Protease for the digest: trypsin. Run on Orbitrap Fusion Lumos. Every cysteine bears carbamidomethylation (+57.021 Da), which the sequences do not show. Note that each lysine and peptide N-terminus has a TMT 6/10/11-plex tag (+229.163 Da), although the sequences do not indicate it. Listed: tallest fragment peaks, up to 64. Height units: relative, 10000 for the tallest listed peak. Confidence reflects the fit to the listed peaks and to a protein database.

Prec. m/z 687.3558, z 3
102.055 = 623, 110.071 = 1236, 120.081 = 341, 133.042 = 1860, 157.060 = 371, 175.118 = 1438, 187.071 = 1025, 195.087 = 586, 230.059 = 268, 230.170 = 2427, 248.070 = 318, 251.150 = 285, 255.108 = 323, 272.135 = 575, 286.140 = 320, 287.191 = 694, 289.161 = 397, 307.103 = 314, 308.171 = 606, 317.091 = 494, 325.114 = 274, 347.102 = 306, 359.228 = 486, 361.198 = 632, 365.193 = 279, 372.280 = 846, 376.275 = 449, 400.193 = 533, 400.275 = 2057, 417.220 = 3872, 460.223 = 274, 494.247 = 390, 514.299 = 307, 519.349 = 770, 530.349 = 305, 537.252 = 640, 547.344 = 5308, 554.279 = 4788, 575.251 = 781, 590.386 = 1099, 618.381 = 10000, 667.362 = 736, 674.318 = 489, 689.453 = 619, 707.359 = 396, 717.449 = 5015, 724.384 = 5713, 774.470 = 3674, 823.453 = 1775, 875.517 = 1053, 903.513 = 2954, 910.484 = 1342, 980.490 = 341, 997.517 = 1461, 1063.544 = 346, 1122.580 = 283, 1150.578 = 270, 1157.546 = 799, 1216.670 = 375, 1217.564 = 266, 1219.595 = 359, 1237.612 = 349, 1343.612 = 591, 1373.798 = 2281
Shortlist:
#1 GLFAVGECSSVGLHGANR | very strong
Mods: only the fixed ones
Monoisotopic mass: 2059.0472 Da
Precursor error: -0.8 ppm
Share of listed intensity explained: 89%
Bond coverage: 16 of 17
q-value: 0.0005
Order taken from the database: G15-A16
Peak assignments: 102.055 imm. E, 110.071 imm. H, 120.081 imm. F, 133.042 imm. C(cam), 175.118 y1+, 187.071 int GE, 195.087 int HG, 230.059 int CS-H2O, 230.170 tag ion, 248.070 int CS, 251.150 int LH, 272.135 y2-NH3+, 286.140 int VGE, 287.191 b1+, 289.161 y2+, 308.171 int GLH, 347.102 int GEC, 365.193 int GLHG, 372.280 a2+, 400.193 y4-NH3+, 400.275 b2+, 417.220 y4+, 519.349 a3+, 537.252 y5-NH3+, 547.344 b3+, 554.279 y5+, 590.386 a4+, 618.381 b4+, 667.362 y6+, 689.453 a5+, 707.359 y7-NH3+, 717.449 b5+, 724.384 y7+, 774.470 b6+, 823.453 y8+, 875.517 a7+, 903.513 b7+, 910.484 y9+, 980.490 y10-NH3+, 997.517 y10+, 1063.544 b8+, 1122.580 a9+, 1150.578 b9+, 1157.546 y11+, 1219.595 b10-H2O+, 1237.612 b10+, 1343.612 y13+